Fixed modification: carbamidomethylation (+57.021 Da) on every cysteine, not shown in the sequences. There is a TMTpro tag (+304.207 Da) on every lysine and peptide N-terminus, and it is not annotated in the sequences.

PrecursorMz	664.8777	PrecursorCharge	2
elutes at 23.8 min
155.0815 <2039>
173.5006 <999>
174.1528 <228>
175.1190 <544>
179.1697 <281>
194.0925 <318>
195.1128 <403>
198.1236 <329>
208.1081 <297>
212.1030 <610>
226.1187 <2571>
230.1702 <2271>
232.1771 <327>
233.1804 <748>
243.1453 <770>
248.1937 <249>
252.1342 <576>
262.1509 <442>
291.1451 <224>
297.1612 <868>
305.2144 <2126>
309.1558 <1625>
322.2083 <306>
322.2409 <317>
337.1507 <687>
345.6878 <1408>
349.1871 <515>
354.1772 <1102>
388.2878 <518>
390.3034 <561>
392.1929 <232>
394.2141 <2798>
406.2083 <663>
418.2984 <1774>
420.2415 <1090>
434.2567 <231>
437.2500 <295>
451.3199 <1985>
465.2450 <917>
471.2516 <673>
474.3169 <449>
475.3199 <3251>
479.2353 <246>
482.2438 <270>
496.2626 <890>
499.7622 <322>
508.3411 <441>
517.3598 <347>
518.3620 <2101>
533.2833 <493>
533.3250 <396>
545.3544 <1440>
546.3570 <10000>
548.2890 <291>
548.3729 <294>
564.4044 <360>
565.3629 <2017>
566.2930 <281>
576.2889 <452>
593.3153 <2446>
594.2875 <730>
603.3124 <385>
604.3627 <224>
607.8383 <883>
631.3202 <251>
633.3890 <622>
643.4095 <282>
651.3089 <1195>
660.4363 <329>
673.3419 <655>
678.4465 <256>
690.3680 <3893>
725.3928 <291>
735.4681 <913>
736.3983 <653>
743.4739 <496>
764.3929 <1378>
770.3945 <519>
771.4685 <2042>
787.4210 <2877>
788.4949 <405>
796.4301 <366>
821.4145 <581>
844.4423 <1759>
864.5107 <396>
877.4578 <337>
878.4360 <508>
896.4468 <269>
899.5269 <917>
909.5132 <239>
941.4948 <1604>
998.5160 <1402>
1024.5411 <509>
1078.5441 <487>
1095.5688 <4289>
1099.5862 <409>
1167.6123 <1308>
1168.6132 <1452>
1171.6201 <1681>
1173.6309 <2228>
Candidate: CEGIGGK
Confidence in the match: 0.90
Mods: only the fixed ones
Monoisotopic mass: 1327.7415 Da
Cleavages seen: 6 of 6
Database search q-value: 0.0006
Protein: DnaJ (Hsp40) homolog, subfamily A, member 4 (Dnaja4, Q4QR73)
Position in protein: 296-302
Order not shown by the fragments: none
Marked peaks:
whole tag	305.21
y(3)	565.36
y(1)	451.32
b(4)	764.39
b(3)	651.31
b(1)	465.25
y(5)	735.47
b(2)	594.29
a(4)	736.40
b(5)	821.41
b(6)	878.44
y(2)	508.34
y(6)	864.51
y(4)-H2O	660.44
a(1)	437.25
a(2)	566.29
y(4)	678.45

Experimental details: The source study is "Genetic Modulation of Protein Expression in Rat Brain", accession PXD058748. The sample was sourced from Rattus norvegicus. Recorded for this sample: material: whole brain. enzyme=trypsin. Instrument: Orbitrap Fusion, HCD.